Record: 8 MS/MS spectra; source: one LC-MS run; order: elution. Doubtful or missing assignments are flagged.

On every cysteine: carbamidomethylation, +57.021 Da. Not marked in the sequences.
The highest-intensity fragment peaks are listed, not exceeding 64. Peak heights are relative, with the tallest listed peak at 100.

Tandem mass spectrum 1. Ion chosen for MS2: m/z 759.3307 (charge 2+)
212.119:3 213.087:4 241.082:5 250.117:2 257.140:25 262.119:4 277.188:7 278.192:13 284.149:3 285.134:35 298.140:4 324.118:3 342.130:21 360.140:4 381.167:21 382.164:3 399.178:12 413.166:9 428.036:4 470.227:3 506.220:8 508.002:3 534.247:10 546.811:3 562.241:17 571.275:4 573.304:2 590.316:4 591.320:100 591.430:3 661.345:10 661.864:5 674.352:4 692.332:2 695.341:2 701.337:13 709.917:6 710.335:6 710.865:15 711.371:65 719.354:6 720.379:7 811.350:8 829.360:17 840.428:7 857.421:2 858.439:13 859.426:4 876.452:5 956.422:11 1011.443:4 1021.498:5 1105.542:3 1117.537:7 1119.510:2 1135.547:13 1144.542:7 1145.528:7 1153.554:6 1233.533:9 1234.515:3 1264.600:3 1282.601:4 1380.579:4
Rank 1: HFNYPST[+79.9663]PPSER[+6.0201], probability 65%; else HFNYPS[+79.9663]TPPSER[+6.0201], probability 15%
Fragment matches, assuming the first: y5 at 591.32 | y8 at 956.42 | y10 at 1233.53 | y11 at 1380.58 | b2 at 285.13 | b3 at 399.18 | b4 at 562.24 | y5-H2O at 573.30 | y6-H3PO4 at 674.35 | y8-H3PO4 at 858.44 | y9-H3PO4 at 1021.50 | y10-H3PO4 at 1135.55 | b3-H2O at 381.17 | b7-H3PO4 at 829.36 | a2 at 257.14 | a4 at 534.25 | prec-H3PO4++ at 710.34 | int FN at 262.12

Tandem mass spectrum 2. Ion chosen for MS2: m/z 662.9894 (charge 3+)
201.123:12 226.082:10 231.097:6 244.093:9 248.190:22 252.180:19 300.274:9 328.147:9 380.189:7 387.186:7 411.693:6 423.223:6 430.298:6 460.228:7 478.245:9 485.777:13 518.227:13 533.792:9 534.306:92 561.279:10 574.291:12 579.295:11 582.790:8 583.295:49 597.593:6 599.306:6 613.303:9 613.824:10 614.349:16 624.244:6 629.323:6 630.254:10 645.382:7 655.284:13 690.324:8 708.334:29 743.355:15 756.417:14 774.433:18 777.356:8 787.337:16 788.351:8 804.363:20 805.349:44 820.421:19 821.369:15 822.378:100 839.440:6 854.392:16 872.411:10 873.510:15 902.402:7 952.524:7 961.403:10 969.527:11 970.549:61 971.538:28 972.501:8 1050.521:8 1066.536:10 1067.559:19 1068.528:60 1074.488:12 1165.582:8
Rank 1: K[+4.0251]DTETENPPVENTLS[+79.9663]PK[+4.0251], probability 98%
Fragment matches: y2 at 248.19 | y5 at 629.32 | y7 at 872.41 | y9 at 1068.53 | y10 at 1165.58 | y10++ at 583.30 | b4 at 478.25 | b5 at 579.30 | b6 at 708.33 | b7 at 822.38 | b7++ at 411.69 | y4-H3PO4 at 430.30 | y6-H3PO4 at 645.38 | y7-H3PO4 at 774.43 | y7-H2O at 854.39 | y9-H3PO4 at 970.55 | y9-H2O at 1050.52 | y9-H3PO4++ at 485.78 | y10-H3PO4++ at 534.31 | y10-H2O++ at 574.29 | b5-H2O at 561.28 | b6-H2O at 690.32 | b7-H2O at 804.36 | b7-NH3 at 805.35 | b8-NH3 at 902.40 | int EN-H2O at 226.08 | int TE at 231.10 | int EN at 244.09 | int PPVE at 423.22

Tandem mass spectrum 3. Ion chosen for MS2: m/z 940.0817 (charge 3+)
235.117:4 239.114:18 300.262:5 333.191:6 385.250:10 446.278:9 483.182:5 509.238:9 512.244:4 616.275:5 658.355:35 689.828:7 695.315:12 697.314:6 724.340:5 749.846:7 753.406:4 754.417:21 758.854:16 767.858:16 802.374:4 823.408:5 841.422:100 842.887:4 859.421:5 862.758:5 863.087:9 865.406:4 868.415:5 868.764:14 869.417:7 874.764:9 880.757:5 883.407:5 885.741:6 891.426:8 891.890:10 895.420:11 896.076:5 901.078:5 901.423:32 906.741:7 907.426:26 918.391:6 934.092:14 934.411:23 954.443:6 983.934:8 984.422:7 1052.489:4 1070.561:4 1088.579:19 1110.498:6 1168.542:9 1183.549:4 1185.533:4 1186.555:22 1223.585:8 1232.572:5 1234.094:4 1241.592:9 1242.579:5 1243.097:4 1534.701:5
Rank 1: HTEDTISVASSLHSS[+79.9663]PPAS[+79.9663]PQGSPHK[+4.0251], probability 75%; else HTEDTISVASSLHS[+79.9663]SPPAS[+79.9663]PQGSPHK[+4.0251], probability 10%
Fragment matches, assuming the first: y3 at 385.25 | y7 at 754.42 | y11 at 1186.56 | y22++ at 1168.54 | b2 at 239.11 | b4 at 483.18 | b6 at 697.31 | b8 at 883.41 | b9 at 954.44 | b12 at 1241.59 | b13++ at 689.83 | y11-H3PO4 at 1088.58 | b8-H2O at 865.41 | b10-H2O++ at 512.24 | b11-H2O at 1110.50 | b12-H2O at 1223.59 | b14-H2O++ at 724.34 | b15-H3PO4 at 1534.70 | b15-H3PO4++ at 767.86 | b19-H3PO4++ at 983.93 | prec-H3PO4+++ at 907.43 | prec-H2O+++ at 934.09 | prec-NH3+++ at 934.41

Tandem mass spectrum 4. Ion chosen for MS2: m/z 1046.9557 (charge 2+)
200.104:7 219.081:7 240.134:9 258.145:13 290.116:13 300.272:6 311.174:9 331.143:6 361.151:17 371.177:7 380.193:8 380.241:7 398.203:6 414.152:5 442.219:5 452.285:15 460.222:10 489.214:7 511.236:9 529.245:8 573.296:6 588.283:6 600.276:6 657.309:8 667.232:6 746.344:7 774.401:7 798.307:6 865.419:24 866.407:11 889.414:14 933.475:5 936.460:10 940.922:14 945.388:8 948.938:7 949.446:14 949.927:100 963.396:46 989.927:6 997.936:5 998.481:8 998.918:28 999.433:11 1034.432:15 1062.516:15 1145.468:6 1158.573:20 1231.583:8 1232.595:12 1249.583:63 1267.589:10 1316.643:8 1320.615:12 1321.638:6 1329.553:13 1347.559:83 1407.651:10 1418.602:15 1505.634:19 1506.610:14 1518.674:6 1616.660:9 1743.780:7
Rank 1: VASMAQSAPSEAPSCS[+79.9663]PFGK[+4.0251], probability 85%
Fragment matches: y4 at 452.29 | y8 at 963.40 | y9 at 1034.43 | y12 at 1347.56 | y13 at 1418.60 | y14 at 1505.63 | b3 at 258.15 | b5 at 460.22 | b6 at 588.28 | b8 at 746.34 | y8-H3PO4 at 865.42 | y8-H2O at 945.39 | y9-H3PO4 at 936.46 | y10-H2O at 1145.47 | y12-H3PO4 at 1249.58 | y12-H2O at 1329.55 | y13-H3PO4 at 1320.62 | y14-H3PO4 at 1407.65 | y15-NH3 at 1616.66 | b3-H2O at 240.13 | b4-H2O at 371.18 | b7-H2O at 657.31 | int AQ at 200.10 | int SM at 219.08 | int ASM at 290.12 | int MAQ at 331.14 | int ASMA at 361.15

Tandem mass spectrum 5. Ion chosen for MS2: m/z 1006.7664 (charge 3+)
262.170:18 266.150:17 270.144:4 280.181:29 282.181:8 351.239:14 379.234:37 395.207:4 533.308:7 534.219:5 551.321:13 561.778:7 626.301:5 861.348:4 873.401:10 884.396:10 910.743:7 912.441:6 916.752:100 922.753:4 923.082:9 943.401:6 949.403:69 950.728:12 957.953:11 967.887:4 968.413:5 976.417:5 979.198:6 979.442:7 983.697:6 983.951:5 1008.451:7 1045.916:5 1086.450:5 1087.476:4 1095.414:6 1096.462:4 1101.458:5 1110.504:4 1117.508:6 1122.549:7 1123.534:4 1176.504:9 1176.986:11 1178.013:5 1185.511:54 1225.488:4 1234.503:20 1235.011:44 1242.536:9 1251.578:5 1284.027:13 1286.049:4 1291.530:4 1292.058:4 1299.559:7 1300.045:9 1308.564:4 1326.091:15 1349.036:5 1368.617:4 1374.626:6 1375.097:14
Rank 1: TAPPALPTGYDS[+79.9663]EEEEESR[+6.0201]PMSYDEK[+4.0251], probability 90%
Fragment matches: y2 at 280.18 | y3 at 395.21 | y7 at 873.40 | y9 at 1122.55 | y9++ at 561.78 | y10 at 1251.58 | y10++ at 626.30 | y14++ at 884.40 | y15++ at 967.89 | y20++ at 1234.50 | y23++ at 1375.10 | y24+++ at 949.40 | b3 at 270.14 | b6 at 551.32 | y2-H2O at 262.17 | y16-H3PO4++ at 976.42 | y18-H3PO4++ at 1086.45 | y20-H3PO4++ at 1185.51 | y20-H2O++ at 1225.49 | y23-H3PO4++ at 1326.09 | y24-H3PO4++ at 1374.63 | b6-H2O at 533.31 | int APP at 266.15 | int PAL at 282.18 | int PPAL at 379.23 | int PTGYD at 534.22 | y20++ M+1 at 1235.01

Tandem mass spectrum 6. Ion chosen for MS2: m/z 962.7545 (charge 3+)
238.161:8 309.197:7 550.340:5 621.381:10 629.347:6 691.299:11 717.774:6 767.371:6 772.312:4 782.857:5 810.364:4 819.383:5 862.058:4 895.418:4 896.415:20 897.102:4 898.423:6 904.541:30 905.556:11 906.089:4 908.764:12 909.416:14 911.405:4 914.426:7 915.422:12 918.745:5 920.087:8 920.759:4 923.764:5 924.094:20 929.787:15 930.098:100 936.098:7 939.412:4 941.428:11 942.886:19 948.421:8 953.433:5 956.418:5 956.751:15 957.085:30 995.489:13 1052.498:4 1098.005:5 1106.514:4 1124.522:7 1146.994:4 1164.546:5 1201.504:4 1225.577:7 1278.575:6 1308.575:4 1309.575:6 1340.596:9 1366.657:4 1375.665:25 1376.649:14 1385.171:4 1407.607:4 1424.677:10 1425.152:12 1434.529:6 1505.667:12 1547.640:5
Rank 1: MEER[+6.0201]PAETNANVDNS[+79.9663]AS[+79.9663]PSVAQLAGR[+6.0201], probability 30%; else MEER[+6.0201]PAET[+79.9663]NANVDNSAS[+79.9663]PSVAQLAGR[+6.0201], probability 25%
Fragment matches, assuming the first: y2 at 238.16 | y3 at 309.20 | y5 at 550.34 | y6 at 621.38 | y9 at 904.54 | y12 at 1309.58 | y15-H2O++ at 810.36 | b17-H3PO4++ at 942.89 | prec-H3PO4+++ at 930.10 | prec-H2O+++ at 956.75 | prec-NH3+++ at 957.09

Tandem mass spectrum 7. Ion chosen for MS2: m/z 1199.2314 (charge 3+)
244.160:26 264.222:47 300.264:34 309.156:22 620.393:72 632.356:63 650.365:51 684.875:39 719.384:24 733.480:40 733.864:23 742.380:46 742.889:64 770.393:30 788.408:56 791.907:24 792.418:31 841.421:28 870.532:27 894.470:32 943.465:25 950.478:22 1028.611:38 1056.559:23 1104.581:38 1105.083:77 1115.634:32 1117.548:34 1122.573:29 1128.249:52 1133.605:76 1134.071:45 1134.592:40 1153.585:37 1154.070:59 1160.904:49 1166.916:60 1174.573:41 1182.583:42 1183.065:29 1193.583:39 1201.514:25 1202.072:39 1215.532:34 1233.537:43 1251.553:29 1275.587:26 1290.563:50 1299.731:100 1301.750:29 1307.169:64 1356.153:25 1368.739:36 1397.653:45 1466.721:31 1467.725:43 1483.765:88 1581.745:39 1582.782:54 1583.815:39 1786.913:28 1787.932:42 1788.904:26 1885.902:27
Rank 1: K[+4.0251]EELGASS[+79.9663]PSYGPPNLGFVDS[+79.9663]PSSGTHLGGLELK[+4.0251], probability 85%
Fragment matches: y2 at 264.22 | y6 at 620.39 | y7 at 733.48 | y8 at 870.53 | y10 at 1028.61 | y11 at 1115.63 | y13 at 1299.73 | y13++ at 650.37 | y14 at 1466.72 | y14++ at 733.86 | y15 at 1581.75 | y22++ at 1153.59 | b6 at 632.36 | b7 at 719.38 | b11 at 1233.54 | b12 at 1290.56 | y14-H3PO4 at 1368.74 | y14-H3PO4++ at 684.88 | y15-H3PO4 at 1483.77 | y15-H3PO4++ at 742.38 | y16-H3PO4++ at 791.91 | y18-H3PO4 at 1786.91 | y22-H3PO4++ at 1104.58 | b2-H2O at 244.16 | b8-H3PO4 at 788.41 | b11-H2O at 1215.53 | int PPN at 309.16 | y22-H3PO4++ M+1 at 1105.08 | y14 M+1 at 1467.73

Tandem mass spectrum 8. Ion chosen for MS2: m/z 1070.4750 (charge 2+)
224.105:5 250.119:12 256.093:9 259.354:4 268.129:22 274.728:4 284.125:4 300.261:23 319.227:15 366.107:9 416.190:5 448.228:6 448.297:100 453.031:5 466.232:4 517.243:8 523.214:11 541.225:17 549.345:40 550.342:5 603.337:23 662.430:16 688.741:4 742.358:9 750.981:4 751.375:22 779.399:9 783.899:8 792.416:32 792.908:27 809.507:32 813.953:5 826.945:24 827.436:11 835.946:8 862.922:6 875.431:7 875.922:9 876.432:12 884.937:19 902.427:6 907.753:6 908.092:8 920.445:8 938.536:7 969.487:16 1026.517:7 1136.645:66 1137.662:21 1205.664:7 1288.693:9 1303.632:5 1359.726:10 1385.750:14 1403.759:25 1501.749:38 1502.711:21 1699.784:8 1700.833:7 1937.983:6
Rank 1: DSAPS[+79.9663]TPTS[+79.9663]PTEFLTPGLR[+6.0201], probability 50%; else DSAPST[+79.9663]PTS[+79.9663]PTEFLTPGLR[+6.0201], probability 35%; else DS[+79.9663]APSTPTS[+79.9663]PTEFLTPGLR[+6.0201], probability 10%
Fragment matches, assuming the first: y4 at 448.30 | y5 at 549.35 | y6 at 662.43 | y7 at 809.51 | y8 at 938.54 | y10 at 1136.65 | y11 at 1303.63 | y13 at 1501.75 | y13++ at 751.38 | y11-H3PO4 at 1205.66 | y11-H3PO4++ at 603.34 | y13-H3PO4 at 1403.76 | y13-H2O++ at 742.36 | y16-H3PO4++ at 884.94 | y17-H3PO4++ at 920.45 | b3-H2O at 256.09 | b6-H3PO4 at 541.23 | int PS[+79.9663]T at 366.11

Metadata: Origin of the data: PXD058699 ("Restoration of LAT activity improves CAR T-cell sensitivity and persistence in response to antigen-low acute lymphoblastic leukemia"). In terms of species, the sample is from Homo sapiens. Recorded for this sample: strain: Jurkat (CD22BBz CAR clone) co-incubated with NALM6; material: cells; time: 15 min co-incubation; extract: phosphopeptides (TiO2 and Fe-NTA enrichment); fraction: high pH fraction 5. The protein sample was treated with trypsin for digestion. Which instrument and fragmentation? Q Exactive HF-X and HCD.